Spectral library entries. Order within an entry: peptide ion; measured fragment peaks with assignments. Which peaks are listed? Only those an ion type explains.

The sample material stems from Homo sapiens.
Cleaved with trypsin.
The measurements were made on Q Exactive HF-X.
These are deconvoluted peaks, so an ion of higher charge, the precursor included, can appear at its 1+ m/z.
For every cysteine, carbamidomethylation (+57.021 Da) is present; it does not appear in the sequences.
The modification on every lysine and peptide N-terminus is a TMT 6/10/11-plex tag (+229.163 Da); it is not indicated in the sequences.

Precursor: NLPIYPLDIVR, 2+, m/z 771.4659
136.076|144 = imm(Y)
175.119|433 = y1
230.170|986 = tag ion
316.218|114 = a1
326.171|194 = PLD internal
344.213|628 = b1
387.271|412 = y3
429.302|236 = a2
457.297|357 = b2
667.434|142 = b4
712.435|104 = y6
830.498|194 = b5
1085.635|457 = y9
1541.932|999 = precursor
Est. probability: 99%